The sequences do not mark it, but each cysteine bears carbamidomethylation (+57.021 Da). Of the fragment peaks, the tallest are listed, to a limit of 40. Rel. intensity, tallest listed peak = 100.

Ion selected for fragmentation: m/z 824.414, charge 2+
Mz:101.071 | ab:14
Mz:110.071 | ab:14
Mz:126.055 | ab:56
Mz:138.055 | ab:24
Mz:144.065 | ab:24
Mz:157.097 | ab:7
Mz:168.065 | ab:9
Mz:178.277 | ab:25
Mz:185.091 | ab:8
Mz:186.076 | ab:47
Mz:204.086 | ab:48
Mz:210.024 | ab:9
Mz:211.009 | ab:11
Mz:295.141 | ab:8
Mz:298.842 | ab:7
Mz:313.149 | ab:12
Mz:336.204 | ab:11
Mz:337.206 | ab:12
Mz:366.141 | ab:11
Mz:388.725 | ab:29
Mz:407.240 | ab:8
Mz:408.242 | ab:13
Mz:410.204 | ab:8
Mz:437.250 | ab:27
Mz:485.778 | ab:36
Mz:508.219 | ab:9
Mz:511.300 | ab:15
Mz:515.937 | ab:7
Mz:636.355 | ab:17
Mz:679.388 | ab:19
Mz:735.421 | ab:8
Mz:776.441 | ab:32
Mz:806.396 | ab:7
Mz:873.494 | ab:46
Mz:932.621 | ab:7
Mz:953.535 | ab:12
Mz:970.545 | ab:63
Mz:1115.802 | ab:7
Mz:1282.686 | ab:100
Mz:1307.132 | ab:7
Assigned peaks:
y5+: 511.300
y7+: 679.388
y8+: 776.441
y8++: 388.725
y9+: 873.494
y9++: 437.250
y10+: 970.545
y10++: 485.778
b2+: 185.091
b3+: 313.149
b4+: 410.204
b3-H2O+: 295.141
a2+: 157.097
HexNAc fragment oxonium: 138.055
HexNAc fragment oxonium: 144.065
HexNAc-2H2O oxonium: 168.065
HexNAc-H2O oxonium: 186.076
HexNAc oxonium: 204.086
HexHexNAc oxonium: 366.141
Y0+: 1282.686
imm Q: 101.071
Top hit: S(+365.13)PQPPPPAPAPAR
Posterior probability: 0.90
Other contenders: n/a
Mods: O-linked sugar of composition HexNAc1Hex1 on S1 | Elemental formula: C72H114N18O26 | Matched intensity: 70% | Cleavages seen: 6 of 12 | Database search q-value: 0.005 | Neutral mass: 1646.813 Da

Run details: The sample was prepared from Homo sapiens. Sample details: material: conditioned medium; strain: leader subpopulation. The protease used was trypsin. For these measurements the instrument was Thermo Orbitrap Fusion Lumos Tribrid and fragmentation was done by HCD.